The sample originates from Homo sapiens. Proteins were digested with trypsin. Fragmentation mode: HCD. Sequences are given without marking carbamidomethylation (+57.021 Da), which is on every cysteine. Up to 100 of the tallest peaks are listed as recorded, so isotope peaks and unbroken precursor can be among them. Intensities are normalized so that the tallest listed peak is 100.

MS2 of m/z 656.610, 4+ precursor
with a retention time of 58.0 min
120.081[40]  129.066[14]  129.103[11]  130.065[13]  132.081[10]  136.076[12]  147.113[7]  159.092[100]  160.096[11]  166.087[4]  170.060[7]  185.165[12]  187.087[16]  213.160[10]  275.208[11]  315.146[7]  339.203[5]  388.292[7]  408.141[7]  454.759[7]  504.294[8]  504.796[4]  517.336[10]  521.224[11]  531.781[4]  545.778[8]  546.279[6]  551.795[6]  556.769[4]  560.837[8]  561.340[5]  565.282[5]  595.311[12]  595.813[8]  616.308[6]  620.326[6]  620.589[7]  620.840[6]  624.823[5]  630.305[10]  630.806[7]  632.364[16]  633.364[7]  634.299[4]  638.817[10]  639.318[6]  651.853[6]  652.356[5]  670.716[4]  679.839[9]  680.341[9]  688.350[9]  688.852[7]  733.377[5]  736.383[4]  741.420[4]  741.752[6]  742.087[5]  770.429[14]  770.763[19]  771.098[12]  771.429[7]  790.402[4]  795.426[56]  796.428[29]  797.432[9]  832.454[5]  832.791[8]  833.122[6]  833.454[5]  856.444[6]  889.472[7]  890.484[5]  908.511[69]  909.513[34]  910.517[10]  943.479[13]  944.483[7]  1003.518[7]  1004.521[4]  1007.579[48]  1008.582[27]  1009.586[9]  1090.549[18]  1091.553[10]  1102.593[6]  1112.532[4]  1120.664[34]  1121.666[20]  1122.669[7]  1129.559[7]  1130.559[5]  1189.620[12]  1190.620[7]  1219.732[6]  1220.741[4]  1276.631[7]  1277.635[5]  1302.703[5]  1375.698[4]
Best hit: GAWSNVLRGMGGAFVLVLYDELKK
Chance of being right: 0.50
Other possibilities: GAWSNVLRGMGGAFVLVLYDEIKK, 0.50
Neutral mass: 2622.411 Da
Marked peaks (first sequence):
147.113	y(1)
275.208	y(2)
388.292	y(3)
517.336	y(4)
632.364	y(5)
795.426	y(6)
908.511	y(7)
454.759	y(7)++
1007.579	y(8)
504.294	y(8)++
1120.664	y(9)
560.837	y(9)++
1219.732	y(10)
741.420	y(20)+++
770.429	y(21)+++
832.454	y(22)+++
129.066	b(2)
315.146	b(3)
1129.559	b(11)
565.282	b(11)++
129.103	y(1)-H2O
1112.532	b(11)-NH3
556.769	b(11)-NH3++
185.165	VL-CO internal
213.160	VL internal
408.141	YDE internal
521.224	LYDE internal
120.081	Imm-F
136.076	Imm-Y
159.092	Imm-W
160.096	Imm-W iso1
504.796	y(8)++ iso1
561.340	y(9)++ iso1
633.364	y(5) iso1
741.752	y(20)+++ iso1
742.087	y(20)+++ iso2
770.763	y(21)+++ iso1
771.098	y(21)+++ iso2
771.429	y(21)+++ iso3
796.428	y(6) iso1
797.432	y(6) iso2
832.791	y(22)+++ iso1
833.122	y(22)+++ iso2
833.454	y(22)+++ iso3
909.513	y(7) iso1
910.517	y(7) iso2
1008.582	y(8) iso1
1009.586	y(8) iso2
1121.666	y(9) iso1
1122.669	y(9) iso2
1130.559	b(11) iso1
1220.741	y(10) iso1